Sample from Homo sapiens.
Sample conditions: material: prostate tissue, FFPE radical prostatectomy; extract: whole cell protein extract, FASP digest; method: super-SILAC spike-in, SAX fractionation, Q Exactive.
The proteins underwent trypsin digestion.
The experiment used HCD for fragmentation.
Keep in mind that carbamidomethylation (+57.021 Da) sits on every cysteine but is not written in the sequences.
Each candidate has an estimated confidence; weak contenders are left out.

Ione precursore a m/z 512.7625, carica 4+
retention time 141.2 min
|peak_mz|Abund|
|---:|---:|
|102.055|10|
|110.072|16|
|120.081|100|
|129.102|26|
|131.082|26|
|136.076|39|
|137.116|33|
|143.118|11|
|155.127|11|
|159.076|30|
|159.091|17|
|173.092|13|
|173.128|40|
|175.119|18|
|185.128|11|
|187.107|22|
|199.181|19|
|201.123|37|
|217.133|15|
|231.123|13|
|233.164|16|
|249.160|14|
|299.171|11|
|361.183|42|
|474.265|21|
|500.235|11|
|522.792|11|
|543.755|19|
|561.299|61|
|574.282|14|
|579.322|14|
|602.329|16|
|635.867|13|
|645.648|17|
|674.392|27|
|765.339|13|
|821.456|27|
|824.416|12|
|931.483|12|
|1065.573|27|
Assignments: 102.06 imm(E); 110.07 imm(H); 120.08 imm(F); 131.08 SA-CO internal; 159.08 SA internal; 173.13 a2; 175.12 y1; 201.12 b2; 361.18 y3; 474.27 y4; 561.30 y5; 645.65 y17+++; 674.39 y6; 821.46 y7; 824.42 y14++; 1065.57 y9
Leading candidate: ISAEDAMKHPFFLSLGER
Confidence in the match: 0.99
Other contenders: none
Modified residues: none
Matched intensity: 56%
From protein: Cyclin-dependent kinase 16 (CDK16, Q00536)
Neutral mass: 2047.021 Da
Residues the ladder does not order: A3-E4, D5-H9, P10-F11, G16-E17